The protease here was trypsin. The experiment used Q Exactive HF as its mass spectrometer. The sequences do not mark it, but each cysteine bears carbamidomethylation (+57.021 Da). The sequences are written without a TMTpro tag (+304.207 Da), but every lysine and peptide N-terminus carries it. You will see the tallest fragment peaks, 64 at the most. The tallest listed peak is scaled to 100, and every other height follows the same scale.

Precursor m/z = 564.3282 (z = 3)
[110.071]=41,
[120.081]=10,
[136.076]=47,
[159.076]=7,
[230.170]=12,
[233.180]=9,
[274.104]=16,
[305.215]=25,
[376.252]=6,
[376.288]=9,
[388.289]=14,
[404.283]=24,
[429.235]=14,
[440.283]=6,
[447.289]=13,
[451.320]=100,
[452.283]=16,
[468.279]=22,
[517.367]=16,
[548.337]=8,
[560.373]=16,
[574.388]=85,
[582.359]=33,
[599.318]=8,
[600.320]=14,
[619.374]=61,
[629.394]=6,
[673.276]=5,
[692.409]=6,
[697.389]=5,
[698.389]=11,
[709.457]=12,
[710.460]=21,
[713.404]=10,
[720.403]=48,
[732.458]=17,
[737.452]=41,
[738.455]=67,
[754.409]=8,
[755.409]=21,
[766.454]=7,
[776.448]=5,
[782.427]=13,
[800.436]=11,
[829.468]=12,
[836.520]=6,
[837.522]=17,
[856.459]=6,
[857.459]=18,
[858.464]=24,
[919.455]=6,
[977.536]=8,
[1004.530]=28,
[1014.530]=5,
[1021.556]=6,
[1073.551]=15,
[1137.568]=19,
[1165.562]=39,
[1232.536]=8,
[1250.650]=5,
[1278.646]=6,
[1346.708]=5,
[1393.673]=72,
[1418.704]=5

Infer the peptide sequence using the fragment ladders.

Precursor m/z = 564.3282, charge = 3+, neutral mass = 1689.963 Da.

y series, reading in from the C-terminus, initial value water plus a proton (19.018):
y1 451.320: +432.302 = K(+304.21)
y2 582.359: +131.039 = M
y3 697.389: +115.030 = D
y4 754.409: +57.020 = G
Subtract the last y ion from the whole peptide (MH+): 936.56 = a gap, left open

b series read N-terminus first; origin at a proton (1.007):
b1 404.283: +403.276 = V with the terminal +304.21
b2 517.367: +113.084 = L/I
b3 574.388: +57.021 = G
b4 737.452: +163.064 = Y
b5 836.520: +99.068 = V

b 836.520 plus y 754.409 differs from the neutral mass plus two protons by 101.05 = T

Record: peptide VLGYVTGDMK, matched; mass 1689.962 Da, calculated. The steps do not tell L from I, so the letters chosen there are not shown by the ladders.

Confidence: almost certain, 99%
Identified fragments: {"136.076": "imm Y", "274.104": "internal-TGD", "305.215": "whole tag", "376.288": "a1", "404.283": "b1", "451.320": "y1", "517.367": "b2", "574.388": "b3", "582.359": "y2", "697.389": "y3", "709.457": "a4", "737.452": "b4", "754.409": "y4", "836.520": "b5"}